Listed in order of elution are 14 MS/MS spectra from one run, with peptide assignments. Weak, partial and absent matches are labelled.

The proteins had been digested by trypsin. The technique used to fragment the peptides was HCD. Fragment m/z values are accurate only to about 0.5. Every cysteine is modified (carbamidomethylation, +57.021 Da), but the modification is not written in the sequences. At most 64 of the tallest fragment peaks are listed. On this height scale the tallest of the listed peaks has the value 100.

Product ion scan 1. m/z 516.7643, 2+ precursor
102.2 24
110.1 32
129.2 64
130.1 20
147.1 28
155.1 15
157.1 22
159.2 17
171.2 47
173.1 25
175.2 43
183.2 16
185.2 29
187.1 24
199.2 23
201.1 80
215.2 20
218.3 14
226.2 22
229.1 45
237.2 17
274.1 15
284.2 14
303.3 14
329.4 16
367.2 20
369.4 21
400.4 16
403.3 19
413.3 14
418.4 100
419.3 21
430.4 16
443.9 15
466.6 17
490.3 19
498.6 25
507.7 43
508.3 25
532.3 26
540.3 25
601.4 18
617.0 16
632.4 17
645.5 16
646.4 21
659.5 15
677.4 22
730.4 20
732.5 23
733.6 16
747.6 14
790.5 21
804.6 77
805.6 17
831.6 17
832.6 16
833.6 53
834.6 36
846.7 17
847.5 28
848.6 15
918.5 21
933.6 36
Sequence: VEGDTLPSSK [0.95]
What each peak is: 129.2 = y1-H2O; 147.1 = y1; 201.1 = a2; 229.1 = b2; 303.3 = y3-H2O; 400.4 = y4-H2O; 418.4 = y4; 419.3 = y4 isotope; 507.7 = p-H2O++; 632.4 = y6; 730.4 = y7-NH3; 747.6 = y7; 804.6 = y8; 805.6 = y8 isotope; 933.6 = y9

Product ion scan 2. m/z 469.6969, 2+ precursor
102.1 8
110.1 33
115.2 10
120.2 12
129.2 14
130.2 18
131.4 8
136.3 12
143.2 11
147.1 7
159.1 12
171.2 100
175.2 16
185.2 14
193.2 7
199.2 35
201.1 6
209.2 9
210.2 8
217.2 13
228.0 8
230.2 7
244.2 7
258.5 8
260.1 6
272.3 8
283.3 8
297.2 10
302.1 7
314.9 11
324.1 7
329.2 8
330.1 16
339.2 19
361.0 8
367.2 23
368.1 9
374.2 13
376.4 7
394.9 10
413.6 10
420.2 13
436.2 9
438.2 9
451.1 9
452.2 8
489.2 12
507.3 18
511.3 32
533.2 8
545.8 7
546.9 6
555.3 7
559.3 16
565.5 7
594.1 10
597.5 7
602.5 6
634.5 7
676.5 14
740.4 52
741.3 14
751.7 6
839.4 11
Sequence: none found

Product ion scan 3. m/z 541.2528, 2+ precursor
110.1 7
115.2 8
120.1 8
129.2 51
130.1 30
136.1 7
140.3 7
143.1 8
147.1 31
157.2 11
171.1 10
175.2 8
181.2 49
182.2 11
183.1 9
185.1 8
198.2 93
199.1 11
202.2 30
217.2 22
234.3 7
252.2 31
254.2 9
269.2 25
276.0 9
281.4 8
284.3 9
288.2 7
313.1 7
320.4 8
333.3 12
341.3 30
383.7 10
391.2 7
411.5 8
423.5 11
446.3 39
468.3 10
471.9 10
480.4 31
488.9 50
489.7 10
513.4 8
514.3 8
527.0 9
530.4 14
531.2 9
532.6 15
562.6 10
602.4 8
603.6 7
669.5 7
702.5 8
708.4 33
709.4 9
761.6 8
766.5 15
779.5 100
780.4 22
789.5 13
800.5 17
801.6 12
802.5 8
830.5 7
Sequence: not identified

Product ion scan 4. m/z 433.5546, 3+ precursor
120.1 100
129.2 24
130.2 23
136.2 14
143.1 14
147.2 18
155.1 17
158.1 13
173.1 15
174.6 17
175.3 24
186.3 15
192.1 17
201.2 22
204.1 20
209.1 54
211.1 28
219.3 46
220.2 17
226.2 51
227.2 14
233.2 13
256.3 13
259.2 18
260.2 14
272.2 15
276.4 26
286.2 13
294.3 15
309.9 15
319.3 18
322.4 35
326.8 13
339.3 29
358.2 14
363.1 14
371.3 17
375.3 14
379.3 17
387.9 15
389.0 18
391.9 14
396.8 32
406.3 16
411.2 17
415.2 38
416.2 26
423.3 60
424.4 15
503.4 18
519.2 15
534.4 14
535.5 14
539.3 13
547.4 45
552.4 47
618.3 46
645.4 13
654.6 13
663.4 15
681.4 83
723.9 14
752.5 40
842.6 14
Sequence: AHPQLAEEFTR [0.95]
What each peak is: 120.1 = imm. F; 175.3 = y1; 209.1 = b2; 276.4 = y2; 309.9 = b6++; 406.3 = y3-NH3 or a4; 423.3 = y3; 424.4 = y3 isotope; 547.4 = b5; 552.4 = y4; 618.3 = b6; 681.4 = y5; 752.5 = y6

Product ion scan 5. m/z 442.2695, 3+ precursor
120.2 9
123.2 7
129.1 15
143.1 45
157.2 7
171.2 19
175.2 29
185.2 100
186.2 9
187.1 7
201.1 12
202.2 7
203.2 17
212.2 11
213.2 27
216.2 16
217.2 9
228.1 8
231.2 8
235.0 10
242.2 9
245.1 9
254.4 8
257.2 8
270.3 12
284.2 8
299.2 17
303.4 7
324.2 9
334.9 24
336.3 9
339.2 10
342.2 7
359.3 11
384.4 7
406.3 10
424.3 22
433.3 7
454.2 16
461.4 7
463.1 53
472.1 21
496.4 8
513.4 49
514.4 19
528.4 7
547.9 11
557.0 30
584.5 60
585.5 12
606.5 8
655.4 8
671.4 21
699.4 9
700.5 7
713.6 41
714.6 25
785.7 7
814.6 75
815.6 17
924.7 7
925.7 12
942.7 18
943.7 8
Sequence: none found

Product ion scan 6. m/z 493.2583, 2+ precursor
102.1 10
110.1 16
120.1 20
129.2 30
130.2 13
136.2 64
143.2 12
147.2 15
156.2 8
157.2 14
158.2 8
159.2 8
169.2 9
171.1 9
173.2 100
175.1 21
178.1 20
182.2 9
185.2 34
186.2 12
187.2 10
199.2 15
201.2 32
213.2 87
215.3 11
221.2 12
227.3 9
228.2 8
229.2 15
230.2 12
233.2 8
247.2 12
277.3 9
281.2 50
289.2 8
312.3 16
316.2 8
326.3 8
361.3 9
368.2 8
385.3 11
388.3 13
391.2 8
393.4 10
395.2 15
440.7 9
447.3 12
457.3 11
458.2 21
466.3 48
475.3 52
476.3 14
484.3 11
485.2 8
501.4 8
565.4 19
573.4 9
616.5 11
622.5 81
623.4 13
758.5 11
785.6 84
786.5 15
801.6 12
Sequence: SLYGVAYGR [0.95]
What each peak is: 136.2 = imm. Y; 157.2 = y1-H2O; 173.2 = a2; 175.1 = y1; 201.2 = b2; 395.2 = y3; 466.3 = y4; 484.3 = p-H2O++; 565.4 = y5; 573.4 = b6-H2O; 622.5 = y6; 623.4 = y6 isotope; 785.6 = y7; 786.5 = y7 isotope

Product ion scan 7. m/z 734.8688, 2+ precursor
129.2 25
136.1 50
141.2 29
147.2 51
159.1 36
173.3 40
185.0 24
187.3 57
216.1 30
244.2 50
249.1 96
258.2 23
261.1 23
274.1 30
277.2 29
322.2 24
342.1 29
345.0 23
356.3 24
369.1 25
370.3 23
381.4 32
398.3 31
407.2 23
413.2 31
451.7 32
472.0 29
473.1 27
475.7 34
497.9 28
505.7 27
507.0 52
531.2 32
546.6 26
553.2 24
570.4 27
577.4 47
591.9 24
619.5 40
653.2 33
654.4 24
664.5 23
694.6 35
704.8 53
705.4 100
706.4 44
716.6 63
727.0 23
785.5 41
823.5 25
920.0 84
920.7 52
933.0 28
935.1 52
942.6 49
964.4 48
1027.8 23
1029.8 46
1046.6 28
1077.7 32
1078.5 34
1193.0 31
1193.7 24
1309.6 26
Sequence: YLYSPEGQEIAAK [0.80]
What each peak is: 129.2 = y1-H2O; 147.2 = y1; 249.1 = a2; 277.2 = b2; 472.0 = y9++; 531.2 = y5; 716.6 = y7; 942.6 = y9; 1029.8 = y10; 1193.0 = y11

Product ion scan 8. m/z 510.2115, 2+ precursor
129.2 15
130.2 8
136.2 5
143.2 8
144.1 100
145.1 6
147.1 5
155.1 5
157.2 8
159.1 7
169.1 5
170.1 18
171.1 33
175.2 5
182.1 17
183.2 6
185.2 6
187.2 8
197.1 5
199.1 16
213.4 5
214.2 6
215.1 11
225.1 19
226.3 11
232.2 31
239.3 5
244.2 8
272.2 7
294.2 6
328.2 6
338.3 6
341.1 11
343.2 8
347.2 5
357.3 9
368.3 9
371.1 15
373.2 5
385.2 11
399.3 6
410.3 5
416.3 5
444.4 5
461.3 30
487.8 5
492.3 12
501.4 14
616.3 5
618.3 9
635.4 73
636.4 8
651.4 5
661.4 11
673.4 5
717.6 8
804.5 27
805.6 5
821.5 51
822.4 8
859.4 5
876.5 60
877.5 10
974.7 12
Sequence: none found

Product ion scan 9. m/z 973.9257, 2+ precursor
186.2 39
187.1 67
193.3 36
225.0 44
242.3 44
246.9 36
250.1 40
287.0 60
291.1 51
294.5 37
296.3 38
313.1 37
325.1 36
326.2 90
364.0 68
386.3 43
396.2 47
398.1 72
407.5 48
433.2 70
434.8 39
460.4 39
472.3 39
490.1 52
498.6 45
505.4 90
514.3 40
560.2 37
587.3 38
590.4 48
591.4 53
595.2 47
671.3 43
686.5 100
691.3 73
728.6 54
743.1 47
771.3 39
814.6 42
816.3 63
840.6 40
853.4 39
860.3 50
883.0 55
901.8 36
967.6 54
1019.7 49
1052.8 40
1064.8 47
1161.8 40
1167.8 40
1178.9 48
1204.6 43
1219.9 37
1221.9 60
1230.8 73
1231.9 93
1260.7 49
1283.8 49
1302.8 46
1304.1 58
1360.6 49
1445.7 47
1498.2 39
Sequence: none found

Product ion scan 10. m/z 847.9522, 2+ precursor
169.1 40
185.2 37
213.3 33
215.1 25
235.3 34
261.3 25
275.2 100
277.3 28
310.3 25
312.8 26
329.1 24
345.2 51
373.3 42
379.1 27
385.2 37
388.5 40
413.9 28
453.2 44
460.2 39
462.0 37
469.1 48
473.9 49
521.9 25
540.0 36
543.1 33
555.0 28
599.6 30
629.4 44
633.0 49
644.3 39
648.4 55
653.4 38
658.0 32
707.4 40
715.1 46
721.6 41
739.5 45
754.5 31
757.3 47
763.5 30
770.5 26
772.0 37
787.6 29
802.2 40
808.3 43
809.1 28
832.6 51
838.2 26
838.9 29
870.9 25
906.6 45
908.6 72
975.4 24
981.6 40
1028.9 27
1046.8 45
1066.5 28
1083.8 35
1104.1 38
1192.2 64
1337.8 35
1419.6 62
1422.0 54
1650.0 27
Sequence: unassigned

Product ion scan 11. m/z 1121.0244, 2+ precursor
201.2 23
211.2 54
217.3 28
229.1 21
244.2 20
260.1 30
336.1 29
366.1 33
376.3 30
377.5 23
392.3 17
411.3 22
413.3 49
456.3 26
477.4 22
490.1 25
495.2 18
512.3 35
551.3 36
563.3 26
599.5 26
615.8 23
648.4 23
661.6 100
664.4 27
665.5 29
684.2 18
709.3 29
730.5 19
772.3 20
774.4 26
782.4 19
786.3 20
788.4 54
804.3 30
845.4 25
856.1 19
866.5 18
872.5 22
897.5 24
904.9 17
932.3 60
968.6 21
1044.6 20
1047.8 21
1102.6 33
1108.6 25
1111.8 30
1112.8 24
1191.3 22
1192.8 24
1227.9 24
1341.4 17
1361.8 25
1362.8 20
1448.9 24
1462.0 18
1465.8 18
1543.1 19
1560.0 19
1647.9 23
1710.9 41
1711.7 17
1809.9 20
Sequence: unknown

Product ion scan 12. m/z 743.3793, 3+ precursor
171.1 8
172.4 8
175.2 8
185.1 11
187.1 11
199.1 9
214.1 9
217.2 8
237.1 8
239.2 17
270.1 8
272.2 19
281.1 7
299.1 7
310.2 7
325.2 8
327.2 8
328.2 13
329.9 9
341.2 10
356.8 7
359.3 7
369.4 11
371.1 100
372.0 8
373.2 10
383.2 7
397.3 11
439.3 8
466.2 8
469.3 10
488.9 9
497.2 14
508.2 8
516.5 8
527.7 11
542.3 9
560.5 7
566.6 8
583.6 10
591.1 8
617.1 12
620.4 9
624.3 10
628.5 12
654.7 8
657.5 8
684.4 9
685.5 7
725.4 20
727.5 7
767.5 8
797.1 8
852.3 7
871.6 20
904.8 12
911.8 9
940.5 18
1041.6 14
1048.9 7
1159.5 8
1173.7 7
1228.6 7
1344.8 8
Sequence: RDPASLTKMMTSYVIGQAMK [0.40]
What each peak is: 175.2 = y3++; 185.1 = b3++; 239.2 = y4++; 272.2 = b2; 341.2 = a3; 369.4 = b3; 371.1 = b7++; 516.5 = y5-H2O; 566.6 = b10++; 617.1 = b11++; 940.5 = b17++; 1041.6 = b19++; 1228.6 = y11

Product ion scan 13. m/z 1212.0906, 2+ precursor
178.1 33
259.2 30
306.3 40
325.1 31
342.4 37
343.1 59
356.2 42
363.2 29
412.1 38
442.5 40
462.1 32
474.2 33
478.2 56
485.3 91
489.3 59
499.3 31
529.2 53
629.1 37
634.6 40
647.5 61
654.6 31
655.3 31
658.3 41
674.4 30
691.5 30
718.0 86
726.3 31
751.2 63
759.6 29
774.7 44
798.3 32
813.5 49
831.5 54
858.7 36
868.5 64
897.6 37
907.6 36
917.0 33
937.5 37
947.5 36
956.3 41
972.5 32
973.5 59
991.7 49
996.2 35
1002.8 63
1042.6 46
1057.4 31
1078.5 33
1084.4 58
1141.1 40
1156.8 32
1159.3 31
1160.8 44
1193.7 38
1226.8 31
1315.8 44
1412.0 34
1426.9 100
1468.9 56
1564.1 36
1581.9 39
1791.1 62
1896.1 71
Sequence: none found

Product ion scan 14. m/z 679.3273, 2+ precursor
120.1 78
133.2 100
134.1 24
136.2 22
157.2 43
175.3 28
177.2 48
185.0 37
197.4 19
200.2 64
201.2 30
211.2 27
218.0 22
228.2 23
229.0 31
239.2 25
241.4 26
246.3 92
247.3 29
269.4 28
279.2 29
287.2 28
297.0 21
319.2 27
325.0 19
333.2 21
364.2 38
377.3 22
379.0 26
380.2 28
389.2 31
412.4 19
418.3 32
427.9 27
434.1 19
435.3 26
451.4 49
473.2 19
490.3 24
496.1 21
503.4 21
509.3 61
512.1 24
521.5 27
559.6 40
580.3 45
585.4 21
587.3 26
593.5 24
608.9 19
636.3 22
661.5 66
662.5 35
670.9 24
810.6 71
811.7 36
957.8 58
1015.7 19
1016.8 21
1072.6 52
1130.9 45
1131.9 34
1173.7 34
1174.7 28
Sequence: ALTDFMVEFER [0.95]
What each peak is: 120.1 = imm. F; 157.2 = a2 or y1-H2O; 175.3 = y1; 185.0 = b2; 451.4 = y3; 580.3 = y4; 587.3 = y9++; 810.6 = y6; 811.7 = y6 isotope; 957.8 = y7; 1072.6 = y8; 1173.7 = y9; 1174.7 = y9 isotope